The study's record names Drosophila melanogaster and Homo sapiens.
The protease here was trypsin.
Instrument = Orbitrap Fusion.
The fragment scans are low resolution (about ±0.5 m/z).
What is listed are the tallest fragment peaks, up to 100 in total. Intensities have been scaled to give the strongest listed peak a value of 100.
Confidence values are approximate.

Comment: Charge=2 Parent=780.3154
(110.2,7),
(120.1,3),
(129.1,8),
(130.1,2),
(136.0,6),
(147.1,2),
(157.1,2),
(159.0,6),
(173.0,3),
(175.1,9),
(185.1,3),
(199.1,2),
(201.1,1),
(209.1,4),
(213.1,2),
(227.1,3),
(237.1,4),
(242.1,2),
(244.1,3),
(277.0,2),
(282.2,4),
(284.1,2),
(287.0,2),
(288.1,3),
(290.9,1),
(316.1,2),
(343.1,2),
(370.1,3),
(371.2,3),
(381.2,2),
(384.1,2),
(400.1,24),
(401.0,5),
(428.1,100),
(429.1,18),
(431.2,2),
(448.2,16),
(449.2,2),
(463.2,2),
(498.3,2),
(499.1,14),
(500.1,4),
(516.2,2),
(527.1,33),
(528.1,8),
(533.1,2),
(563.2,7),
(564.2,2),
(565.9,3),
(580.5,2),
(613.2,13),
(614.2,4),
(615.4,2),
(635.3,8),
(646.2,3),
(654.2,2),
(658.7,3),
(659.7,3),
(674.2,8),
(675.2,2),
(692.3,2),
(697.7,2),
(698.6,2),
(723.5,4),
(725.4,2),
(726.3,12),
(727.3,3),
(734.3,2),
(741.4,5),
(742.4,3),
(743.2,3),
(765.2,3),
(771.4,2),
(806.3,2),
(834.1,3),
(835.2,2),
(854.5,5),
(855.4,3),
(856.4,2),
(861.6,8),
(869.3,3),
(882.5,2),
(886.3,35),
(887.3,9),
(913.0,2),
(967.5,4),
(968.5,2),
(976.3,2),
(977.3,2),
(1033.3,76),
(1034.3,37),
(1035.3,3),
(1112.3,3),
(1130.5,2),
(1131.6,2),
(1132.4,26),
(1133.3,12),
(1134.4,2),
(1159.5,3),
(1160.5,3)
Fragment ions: immonium F at 120.1 | immonium Y at 136.0 | y1 at 175.1 | y2 at 288.1 | a3 at 400.1 | b3 at 428.1 | b3 iso1 at 429.1 | y3 at 448.2 | y3 iso1 at 449.2 | a4 at 499.1 | b4 at 527.1 | b4 iso1 at 528.1 | y4 at 563.2 | y4 iso1 at 564.2 | y9++ at 635.3 | a5 at 646.2 | b5 at 674.2 | b5 iso1 at 675.2 | y5 at 726.3 | y5 iso1 at 727.3 | b6 at 834.1 | b6 iso1 at 835.2 | y6-NH3 at 869.3 | y6 at 886.3 | y6 iso1 at 887.3 | y7 at 1033.3 | y7 iso1 at 1034.3 | b8 at 1112.3 | y8 at 1132.4 | y8 iso1 at 1133.3
First choice: C[Pyro-carbamidomethyl]FHVFC[Carbamidomethyl]YDC[Carbamidomethyl]LR
Assignment confidence: moderate
Precursor neutral mass: 1558.616 Da